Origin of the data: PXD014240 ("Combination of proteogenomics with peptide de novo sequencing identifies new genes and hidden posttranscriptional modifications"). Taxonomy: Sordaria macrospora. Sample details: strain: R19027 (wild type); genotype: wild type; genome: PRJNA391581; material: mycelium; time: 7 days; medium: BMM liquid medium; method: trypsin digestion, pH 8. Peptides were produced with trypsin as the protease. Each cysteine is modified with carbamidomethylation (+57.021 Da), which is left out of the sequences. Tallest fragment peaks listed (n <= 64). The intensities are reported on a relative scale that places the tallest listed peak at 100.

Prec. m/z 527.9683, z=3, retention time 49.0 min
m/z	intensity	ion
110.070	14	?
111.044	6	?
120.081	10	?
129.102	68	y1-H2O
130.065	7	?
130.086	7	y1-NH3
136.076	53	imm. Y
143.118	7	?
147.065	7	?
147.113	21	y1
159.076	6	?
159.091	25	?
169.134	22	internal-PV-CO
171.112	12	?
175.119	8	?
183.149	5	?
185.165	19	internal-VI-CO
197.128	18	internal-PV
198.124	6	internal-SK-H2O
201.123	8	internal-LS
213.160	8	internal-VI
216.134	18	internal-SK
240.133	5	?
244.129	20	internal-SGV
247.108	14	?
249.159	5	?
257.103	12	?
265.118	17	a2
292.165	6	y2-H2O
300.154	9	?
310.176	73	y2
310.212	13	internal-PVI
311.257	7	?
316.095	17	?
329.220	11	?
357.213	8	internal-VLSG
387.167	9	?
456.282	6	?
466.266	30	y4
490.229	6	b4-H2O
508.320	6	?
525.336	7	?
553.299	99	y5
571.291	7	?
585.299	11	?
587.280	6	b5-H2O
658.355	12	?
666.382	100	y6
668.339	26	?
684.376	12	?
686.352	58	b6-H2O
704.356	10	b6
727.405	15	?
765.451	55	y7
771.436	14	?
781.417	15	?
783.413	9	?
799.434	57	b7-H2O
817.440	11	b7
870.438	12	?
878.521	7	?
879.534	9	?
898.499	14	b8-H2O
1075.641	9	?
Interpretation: EYSKPVIVLSGVYK
Confidence: very strong
Mods: none
Theoretical neutral mass: 1580.8814 Da
Mass error: +1.1 ppm
Intensity explained: 69%
Cleavages seen: 7 of 13
Protein: Translation initiation factor eIF2B subunit beta (SMACR_05527, A0A8S8ZTR9)
Residues: 317-330
Taxon: Sordaria macrospora
Precursor neutral mass: 1580.883 Da